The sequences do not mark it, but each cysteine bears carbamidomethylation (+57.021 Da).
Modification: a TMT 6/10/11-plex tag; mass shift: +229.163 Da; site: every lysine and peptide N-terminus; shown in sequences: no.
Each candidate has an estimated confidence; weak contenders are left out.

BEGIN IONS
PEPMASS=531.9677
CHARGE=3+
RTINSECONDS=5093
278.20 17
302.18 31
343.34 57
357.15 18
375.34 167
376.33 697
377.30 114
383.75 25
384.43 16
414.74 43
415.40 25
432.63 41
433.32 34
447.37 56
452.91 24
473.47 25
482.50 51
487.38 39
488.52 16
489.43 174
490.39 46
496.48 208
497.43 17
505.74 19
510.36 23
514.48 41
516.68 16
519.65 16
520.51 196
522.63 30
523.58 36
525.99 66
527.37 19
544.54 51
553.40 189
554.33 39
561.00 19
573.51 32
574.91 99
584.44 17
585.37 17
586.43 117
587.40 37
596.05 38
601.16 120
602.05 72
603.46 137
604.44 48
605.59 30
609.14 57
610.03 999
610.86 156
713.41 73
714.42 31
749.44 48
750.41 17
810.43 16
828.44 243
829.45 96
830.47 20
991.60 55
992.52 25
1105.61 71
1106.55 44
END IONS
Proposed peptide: LPSGEDYNLK (confidence 90%) / EEDM[+15.9949]LELLK (confidence 5%)
Modifications: only the fixed ones
Chemical formula: C66[13C]8H118N14[15N]2O22
Calculated mass: 1592.8816 Da
Intensity explained: 69%
Bond coverage: 8 of 9
Measured neutral mass: 1592.881 Da
Stretches of unproven order: P2-S3
What each peak is, assuming the first: [(610.03, "b9++"), (376.33, "y1"), (828.44, "b6"), (496.48, "b7++"), (553.40, "b8++"), (489.43, "y2"), (603.46, "y3"), (601.16, "b9-H2O++"), (586.43, "y3-NH3"), (377.30, "y1 isotope"), (829.45, "b6 isotope"), (713.41, "b5"), (1105.61, "b8"), (343.34, "b1"), (991.60, "b7"), (604.44, "y3 isotope"), (490.39, "y2 isotope"), (1106.55, "b8 isotope"), (414.74, "b6++"), (487.38, "b7-H2O++"), (587.40, "y3-NH3 isotope"), (714.42, "b5 isotope"), (383.75, "y4++"), (992.52, "b7 isotope"), (527.37, "b3"), (584.44, "b4")]

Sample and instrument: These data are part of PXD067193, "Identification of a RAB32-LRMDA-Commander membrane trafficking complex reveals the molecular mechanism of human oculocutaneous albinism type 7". Derived from Homo sapiens. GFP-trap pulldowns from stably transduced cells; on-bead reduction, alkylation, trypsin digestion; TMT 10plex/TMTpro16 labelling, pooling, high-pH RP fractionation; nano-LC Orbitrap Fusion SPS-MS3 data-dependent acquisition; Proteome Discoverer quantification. Digestion enzyme: trypsin. The method of fragmentation was CID. Fragments were measured at unit resolution, so match them within 0.5 m/z.